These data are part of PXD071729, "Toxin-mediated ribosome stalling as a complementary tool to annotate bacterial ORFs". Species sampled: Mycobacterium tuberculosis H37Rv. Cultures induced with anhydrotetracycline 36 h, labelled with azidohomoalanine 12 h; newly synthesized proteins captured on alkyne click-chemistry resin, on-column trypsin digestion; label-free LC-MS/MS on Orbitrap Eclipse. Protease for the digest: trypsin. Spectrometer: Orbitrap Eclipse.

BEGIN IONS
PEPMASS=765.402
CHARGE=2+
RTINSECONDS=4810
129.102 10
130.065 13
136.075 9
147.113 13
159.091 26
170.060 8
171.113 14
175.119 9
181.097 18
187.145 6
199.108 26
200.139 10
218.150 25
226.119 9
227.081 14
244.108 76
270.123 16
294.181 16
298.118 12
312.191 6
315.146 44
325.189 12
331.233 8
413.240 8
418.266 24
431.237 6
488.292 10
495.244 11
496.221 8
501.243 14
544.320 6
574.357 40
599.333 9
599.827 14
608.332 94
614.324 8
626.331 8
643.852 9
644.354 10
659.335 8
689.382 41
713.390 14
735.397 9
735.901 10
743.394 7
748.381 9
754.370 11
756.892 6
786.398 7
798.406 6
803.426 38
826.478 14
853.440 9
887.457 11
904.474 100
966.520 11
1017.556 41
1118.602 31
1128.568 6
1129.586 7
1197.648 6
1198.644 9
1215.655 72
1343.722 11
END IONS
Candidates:
#1 WGAPTITNDGVSIAK: 99%
Modifications: none
Calculated mass: 1528.7886 Da
Share of listed intensity explained: 74%
Cleavages seen: 13 of 14
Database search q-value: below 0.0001
Protein match: Chaperonin GroEL 2 (groEL2, P9WPE7)
Position in protein: 43-57
Organism: Mycobacterium tuberculosis
Order not shown by the fragments: G10-V11
Fragment ions: 904.47: y9; 608.33: y12²⁺; 244.11: b2; 1215.66: y12; 315.15: b3; 1017.56: y10; 689.38: y7; 574.36: y6; 803.43: y8; 1118.60: y11; 199.11: internal PT; 159.09: Imm-W; 218.15: y2; 418.27: y4; 181.10: internal PT-H2O; 294.18: internal PTI-H2O; 171.11: internal PT-CO; 147.11: y1; 1343.72: y14; 129.10: y1-H2O; 200.14: y2-H2O; 644.35: y13²⁺+i; 599.33: y12-H2O²⁺; 1198.64: y12-H2O+i; 643.85: y13²⁺; 226.12: internal GAP; 413.24: internal PTIT; 626.33: b6; 331.23: y3; 786.40: y8-NH3; 1197.65: y12-H2O; 756.89: prec-NH3²⁺; 312.19: internal PTI